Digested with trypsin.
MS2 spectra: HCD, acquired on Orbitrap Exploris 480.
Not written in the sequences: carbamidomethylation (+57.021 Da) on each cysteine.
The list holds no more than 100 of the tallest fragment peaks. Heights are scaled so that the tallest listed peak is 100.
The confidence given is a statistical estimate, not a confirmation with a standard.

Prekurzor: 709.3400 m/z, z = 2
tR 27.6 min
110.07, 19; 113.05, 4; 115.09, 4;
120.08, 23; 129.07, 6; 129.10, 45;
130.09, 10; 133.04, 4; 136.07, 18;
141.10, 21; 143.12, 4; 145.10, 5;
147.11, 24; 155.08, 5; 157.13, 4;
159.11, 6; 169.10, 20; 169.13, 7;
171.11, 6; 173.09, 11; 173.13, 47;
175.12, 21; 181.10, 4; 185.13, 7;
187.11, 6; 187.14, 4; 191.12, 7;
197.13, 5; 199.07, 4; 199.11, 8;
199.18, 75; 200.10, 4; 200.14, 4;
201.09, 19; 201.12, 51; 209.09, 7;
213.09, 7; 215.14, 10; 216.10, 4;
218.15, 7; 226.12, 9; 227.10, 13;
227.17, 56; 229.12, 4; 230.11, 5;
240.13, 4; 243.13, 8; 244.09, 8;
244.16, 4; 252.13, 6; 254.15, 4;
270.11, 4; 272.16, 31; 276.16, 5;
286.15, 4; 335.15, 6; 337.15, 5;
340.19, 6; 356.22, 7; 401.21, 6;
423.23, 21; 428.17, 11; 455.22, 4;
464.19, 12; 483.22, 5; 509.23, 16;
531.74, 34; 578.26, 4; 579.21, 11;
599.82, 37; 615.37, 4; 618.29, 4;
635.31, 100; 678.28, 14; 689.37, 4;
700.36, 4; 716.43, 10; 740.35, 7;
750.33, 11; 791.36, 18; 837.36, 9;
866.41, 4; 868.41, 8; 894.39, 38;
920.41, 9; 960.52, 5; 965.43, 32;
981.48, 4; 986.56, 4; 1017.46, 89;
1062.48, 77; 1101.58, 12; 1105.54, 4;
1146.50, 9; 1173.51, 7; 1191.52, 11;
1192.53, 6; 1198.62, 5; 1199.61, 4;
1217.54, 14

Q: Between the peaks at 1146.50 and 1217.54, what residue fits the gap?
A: A difference of 71.04 is observed; it matches alanine (A), residue mass 71.04.

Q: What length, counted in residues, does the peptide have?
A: The peptide has 12 residues.

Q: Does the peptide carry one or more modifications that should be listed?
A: Modifications to report: none.

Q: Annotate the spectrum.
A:
1017.46: y_8
201.12: b_2
173.13: a_2
272.16: b_3
175.12: y_1
791.36: y_6
509.23: y_8++
1217.54: y_10
678.28: y_5
464.19: y_3
920.41: y_7
1146.50: y_9
335.15: y_2
340.19: internal PEL
254.15: b_3-H2O
244.16: a_3
133.04: imm. C(cam)

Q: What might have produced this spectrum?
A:
- SLAEPELVDECR, 90%

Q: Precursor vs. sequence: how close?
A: The calculated m/z comes out at 709.3350, for an error of +7.0 ppm.

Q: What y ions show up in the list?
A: y1, y2, y3, y5, y6, y7, y8, y9 and y10.